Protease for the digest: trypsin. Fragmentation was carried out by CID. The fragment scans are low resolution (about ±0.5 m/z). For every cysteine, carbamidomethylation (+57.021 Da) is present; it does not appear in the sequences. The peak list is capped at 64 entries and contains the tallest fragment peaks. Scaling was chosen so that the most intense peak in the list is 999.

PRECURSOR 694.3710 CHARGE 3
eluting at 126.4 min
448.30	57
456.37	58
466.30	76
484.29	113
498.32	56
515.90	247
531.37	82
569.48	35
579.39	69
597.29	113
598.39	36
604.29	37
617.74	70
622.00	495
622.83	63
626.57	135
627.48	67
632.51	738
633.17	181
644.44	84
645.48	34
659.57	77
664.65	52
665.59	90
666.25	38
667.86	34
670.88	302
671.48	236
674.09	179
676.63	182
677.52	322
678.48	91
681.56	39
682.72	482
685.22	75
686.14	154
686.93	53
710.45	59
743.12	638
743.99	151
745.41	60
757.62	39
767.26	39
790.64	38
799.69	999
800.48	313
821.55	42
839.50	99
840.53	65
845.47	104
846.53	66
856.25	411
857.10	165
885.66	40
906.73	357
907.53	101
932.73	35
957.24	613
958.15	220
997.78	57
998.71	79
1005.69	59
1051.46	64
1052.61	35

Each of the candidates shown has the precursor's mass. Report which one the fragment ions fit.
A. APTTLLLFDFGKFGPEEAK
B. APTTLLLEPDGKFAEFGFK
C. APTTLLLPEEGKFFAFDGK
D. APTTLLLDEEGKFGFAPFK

The answer is B.

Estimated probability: 99%
Marked peaks:
* 799.69 = y14²⁺
* 743.12 = y13²⁺
* 957.24 = y17²⁺
* 622.00 = y11²⁺
* 856.25 = y15²⁺
* 906.73 = y16²⁺
* 670.88 = y18³⁺
* 515.90 = y9²⁺
* 597.29 = b6
* 484.29 = b5
* 845.47 = y7
* 839.50 = b8
* 466.30 = b5-H2O
* 579.39 = b6-H2O
* 846.53 = y7 13C
* 840.53 = b8 13C
* 1051.46 = b10
* 710.45 = b7
* 1005.69 = y18²⁺
* 498.32 = y4
* 821.55 = b8-H2O
* 598.39 = b6 13C
* 1052.61 = b10 13C